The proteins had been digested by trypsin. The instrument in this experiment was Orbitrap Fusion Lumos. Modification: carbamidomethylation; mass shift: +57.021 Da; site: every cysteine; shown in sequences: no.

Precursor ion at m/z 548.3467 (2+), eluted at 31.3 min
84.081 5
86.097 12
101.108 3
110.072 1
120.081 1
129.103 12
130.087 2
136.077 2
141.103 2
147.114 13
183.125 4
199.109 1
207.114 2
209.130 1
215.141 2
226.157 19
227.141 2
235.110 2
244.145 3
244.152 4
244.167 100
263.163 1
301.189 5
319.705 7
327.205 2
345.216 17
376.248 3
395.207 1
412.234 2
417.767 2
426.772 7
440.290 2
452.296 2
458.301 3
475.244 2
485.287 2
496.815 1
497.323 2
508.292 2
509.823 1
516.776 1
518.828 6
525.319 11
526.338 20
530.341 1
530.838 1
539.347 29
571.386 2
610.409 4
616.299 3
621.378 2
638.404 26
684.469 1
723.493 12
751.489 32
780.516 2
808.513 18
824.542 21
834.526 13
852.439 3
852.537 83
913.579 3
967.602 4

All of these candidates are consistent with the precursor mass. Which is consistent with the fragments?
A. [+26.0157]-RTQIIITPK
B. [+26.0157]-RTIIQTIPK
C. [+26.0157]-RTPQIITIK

Answer: A

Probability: 85%
Annotation: K-NH3 immonium 84.081 | L/I immonium 86.097 | K immonium 101.108 | y1-H2O 129.103 | y1-NH3 130.087 | y1 147.114 | b1 183.125 | int(TP) 199.109 | int(IT) 215.141 | y2-H2O 226.157 | y2-NH3 227.141 | y2 244.167 | b4++ 263.163 | b5++ 319.705 | y3-H2O 327.205 | y3 345.216 | b6++ 376.248 | b3-NH3 395.207 | b3 412.234 | b7-H2O++ 417.767 | b7++ 426.772 | y4-H2O 440.290 | y4 458.301 | a4 497.323 | b4-NH3 508.292 | b4 525.319 | p-H2O++ 539.347 | y5 571.386 | a5 610.409 | b5-NH3 621.378 | b5 638.404 | y6 684.469 | a6 723.493 | b6 751.489 | a7 824.542 | b7-H2O 834.526 | b7 852.537 | y8 913.579